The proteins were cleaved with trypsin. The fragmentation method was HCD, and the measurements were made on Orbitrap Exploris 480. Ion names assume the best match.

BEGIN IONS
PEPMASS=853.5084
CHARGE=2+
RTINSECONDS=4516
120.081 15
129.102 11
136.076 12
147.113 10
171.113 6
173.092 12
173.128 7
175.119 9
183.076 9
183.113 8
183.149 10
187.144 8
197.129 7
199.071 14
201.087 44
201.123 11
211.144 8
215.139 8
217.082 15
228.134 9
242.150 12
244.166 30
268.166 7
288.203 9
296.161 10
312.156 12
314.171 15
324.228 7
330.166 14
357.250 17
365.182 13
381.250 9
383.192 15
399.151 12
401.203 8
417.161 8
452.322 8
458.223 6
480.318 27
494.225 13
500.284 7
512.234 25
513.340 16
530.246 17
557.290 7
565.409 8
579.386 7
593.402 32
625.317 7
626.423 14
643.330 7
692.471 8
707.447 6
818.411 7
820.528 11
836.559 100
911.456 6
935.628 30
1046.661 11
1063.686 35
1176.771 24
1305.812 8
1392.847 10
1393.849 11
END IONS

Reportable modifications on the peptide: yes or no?
None to report.

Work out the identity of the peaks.
129.10 → y1-18
147.11 → y1
171.11 → int LG
173.09 → a2
173.13 → int LS-28
183.08 → b2-18
183.11 → int LS-18
183.15 → int PI-28
197.13 → int VP
199.07 → int SE-18
201.09 → b2
201.12 → int LS
211.14 → int PI
217.08 → int SE
228.13 → int QV
242.15 → int IQ
244.17 → y2
296.16 → b3-18
312.16 → int LSE-18
314.17 → b3
324.23 → int PIL
330.17 → int LSE
357.25 → y3
381.25 → int PILG
383.19 → b4-18
401.20 → b4
458.22 → int SEIQ
480.32 → int PILGV
512.23 → b5-18
513.34 → y5
530.25 → b5
593.40 → int PILGVL
625.32 → b6-18
626.42 → y6
643.33 → b6
836.56 → y8
935.63 → y9
1046.66 → y10-17
1063.69 → y10
1176.77 → y11
1305.81 → y12
1392.85 → y13
1393.85 → y13 isotope

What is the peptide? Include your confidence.
- EALSEIQVPILGVLPK (0.99)

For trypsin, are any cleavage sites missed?
None present.

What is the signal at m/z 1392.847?
m/z 1392.847 is due to y13, that is, the last 13 residues (SEIQVPILGVLPK), charge 1+.

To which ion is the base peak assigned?
m/z: 836.559 | Ion: y8 | Description: the last 8 residues (PILGVLPK), charge 1+